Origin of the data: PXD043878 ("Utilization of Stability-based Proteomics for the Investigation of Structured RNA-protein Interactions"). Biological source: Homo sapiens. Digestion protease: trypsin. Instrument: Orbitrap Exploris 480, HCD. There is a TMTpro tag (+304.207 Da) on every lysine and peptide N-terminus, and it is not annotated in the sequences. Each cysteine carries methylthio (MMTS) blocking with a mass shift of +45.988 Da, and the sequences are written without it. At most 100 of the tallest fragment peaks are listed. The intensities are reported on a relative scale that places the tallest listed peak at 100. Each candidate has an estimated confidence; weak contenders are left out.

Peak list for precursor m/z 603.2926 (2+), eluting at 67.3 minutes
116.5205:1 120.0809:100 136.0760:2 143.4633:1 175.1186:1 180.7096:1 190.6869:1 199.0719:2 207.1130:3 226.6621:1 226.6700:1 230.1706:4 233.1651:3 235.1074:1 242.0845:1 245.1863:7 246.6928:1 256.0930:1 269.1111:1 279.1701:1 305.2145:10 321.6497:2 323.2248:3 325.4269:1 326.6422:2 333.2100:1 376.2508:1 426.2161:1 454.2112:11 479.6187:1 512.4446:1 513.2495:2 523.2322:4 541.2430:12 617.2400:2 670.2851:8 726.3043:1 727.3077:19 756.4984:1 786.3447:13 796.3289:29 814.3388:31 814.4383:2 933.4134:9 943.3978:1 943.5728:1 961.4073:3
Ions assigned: {"120.0809": "immonium F", "814.3388": "b5", "796.3289": "b5-H2O", "727.3077": "b4", "786.3447": "a5", "541.2430": "b2", "454.2112": "b1", "305.2145": "tag ion", "933.4134": "a6", "670.2851": "b3", "245.1863": "y2", "523.2322": "b2-H2O", "961.4073": "b6", "207.1130": "int(SF-CO)", "513.2495": "a2", "235.1074": "int(SF)", "943.3978": "b6-H2O", "426.2161": "a1"}
Call: CSEGSFLL 0.98
Elemental formula: C46[13C]7H85N9[15N]2O16S2
Calculated monoisotopic mass: 1204.5793 Da
Share of listed intensity explained: 85%
Bond coverage: 6 of 7
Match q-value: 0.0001
Protein match: Non-POU domain-containing octamer-binding protein (NONO, Q15233)
Location: 208-215
Observed mass: 1204.571 Da
Cleavage: one end was not made by the enzyme
Stretches of unproven order: none